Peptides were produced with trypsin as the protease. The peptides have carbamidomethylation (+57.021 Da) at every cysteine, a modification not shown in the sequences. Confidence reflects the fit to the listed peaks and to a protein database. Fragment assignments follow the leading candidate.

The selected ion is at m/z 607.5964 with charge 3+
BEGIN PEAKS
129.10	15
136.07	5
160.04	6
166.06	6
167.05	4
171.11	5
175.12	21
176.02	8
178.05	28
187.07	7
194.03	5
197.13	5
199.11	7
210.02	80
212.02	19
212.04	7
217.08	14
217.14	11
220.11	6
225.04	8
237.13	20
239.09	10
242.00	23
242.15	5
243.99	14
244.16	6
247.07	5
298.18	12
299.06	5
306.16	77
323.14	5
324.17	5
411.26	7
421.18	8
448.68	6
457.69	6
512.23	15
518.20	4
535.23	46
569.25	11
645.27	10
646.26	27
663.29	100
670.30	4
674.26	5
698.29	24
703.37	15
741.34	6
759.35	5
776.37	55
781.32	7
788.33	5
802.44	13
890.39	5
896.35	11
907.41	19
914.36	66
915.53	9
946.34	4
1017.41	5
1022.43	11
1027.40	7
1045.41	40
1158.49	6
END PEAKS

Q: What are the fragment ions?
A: y1 at 175.12, internal-GE at 187.07, internal-TD at 217.08, b2 at 237.13, internal-LQ at 242.15, internal-DM at 247.07, y2 at 306.16, y5-H2O++ at 323.14, b3 at 324.17, y3 at 421.18, b9-H2O++ at 448.68, b9++ at 457.69, b5 at 512.23, y4-NH3 at 518.20, y4 at 535.23, b6 at 569.25, y5-H2O at 645.27, y5-NH3 at 646.26, y5 at 663.29, a7 at 670.30, b7 at 698.29, y6-NH3 at 759.35, y6 at 776.37, b8-H2O at 781.32, y7-NH3 at 890.39, b9-H2O at 896.35, y7 at 907.41, b9 at 914.36, a10 at 1017.41, y8 at 1022.43, b10-H2O at 1027.40, b10 at 1045.41, b11 at 1158.49

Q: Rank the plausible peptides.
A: VHSGMGETDMLQNDMR, near certain, 99%

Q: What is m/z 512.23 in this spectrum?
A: The peak at m/z 512.23 belongs to b5, i.e. the first 5 residues (VHSGM), charge 1+.

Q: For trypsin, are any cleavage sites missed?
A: Count: 0.

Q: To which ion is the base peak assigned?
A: m/z 663.29 is identified as y5, representing the last 5 residues (QNDMR), charge 1+.